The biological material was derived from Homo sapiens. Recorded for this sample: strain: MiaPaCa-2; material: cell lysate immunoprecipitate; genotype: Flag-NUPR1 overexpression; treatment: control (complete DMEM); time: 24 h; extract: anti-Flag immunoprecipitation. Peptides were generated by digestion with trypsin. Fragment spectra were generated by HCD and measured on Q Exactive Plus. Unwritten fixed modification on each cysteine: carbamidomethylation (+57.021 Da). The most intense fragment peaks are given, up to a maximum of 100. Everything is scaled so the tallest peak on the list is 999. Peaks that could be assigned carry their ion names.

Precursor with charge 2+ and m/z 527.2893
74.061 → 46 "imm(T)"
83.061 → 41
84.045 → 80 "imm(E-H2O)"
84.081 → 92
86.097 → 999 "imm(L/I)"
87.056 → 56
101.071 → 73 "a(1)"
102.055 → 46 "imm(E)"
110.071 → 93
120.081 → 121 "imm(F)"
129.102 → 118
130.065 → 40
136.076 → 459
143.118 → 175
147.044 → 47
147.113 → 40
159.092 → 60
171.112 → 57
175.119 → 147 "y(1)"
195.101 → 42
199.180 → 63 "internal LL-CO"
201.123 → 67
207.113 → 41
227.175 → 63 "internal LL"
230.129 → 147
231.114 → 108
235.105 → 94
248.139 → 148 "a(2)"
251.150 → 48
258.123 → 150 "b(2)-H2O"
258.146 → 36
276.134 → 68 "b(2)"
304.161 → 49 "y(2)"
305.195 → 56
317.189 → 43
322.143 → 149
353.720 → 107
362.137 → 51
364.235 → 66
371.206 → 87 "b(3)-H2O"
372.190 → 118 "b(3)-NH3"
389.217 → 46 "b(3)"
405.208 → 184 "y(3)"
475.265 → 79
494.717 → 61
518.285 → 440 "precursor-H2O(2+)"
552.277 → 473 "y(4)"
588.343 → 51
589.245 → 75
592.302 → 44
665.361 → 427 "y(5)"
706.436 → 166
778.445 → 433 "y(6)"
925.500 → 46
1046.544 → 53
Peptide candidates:
1) QFLLFTER, almost certain
Molecular formula: C50H76N12O13
Calculated monoisotopic mass: 1052.5655 Da
Mass error: -1.4 ppm
Explained intensity: 59%
Backbone bonds with an ion: 6 of 7
Source protein: U3 small nucleolar RNA-associated protein 25 homolog (UTP25, Q68CQ4)
Protein positions: 663-670
Protein's organism: Homo sapiens
Stretches of unproven order: Q1-F2